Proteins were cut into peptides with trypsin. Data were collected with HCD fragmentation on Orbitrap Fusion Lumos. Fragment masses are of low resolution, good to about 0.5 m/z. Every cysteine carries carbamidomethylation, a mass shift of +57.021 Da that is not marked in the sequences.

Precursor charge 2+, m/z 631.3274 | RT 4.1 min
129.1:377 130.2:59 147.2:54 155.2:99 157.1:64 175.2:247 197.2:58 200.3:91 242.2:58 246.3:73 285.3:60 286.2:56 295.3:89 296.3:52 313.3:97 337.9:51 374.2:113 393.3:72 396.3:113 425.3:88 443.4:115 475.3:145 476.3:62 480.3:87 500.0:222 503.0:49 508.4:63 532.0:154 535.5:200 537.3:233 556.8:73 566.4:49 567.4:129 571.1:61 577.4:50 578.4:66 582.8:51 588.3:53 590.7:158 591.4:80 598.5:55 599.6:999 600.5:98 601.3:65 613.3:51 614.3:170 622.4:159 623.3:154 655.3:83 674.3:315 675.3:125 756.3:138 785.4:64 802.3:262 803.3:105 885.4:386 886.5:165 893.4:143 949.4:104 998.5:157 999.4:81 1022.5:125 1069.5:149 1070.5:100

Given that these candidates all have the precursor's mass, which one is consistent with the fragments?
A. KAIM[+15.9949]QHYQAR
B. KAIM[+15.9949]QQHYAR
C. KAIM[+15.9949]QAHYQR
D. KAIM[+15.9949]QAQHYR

Candidate A. The b and y ion matches total 15 for A, 13 for B, 12 for C and 11 for D.

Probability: 99%
Peaks accounted for: 175.2 [y1] | 246.3 [y2] | 374.2 [y3] | 537.3 [y4] | 674.3 [y5] | 337.9 [y5^2] | 802.3 [y6] | 949.4 [y7] | 475.3 [y7^2] | 532.0 [y8^2] | 567.4 [y9^2] | 200.3 [b2] | 313.3 [b3] | 588.3 [b5] | 157.1 [y1-H2O] | 785.4 [y6-NH3] | 295.3 [b3-H2O] | 443.4 [b4-NH3] | 571.1 [b5-NH3] | 998.5 [b8-H2O] | 1069.5 [b9-H2O] | 285.3 [a3] | 622.4 [p-H2O^2] | 675.3 [y5 iso1] | 803.3 [y6 iso1]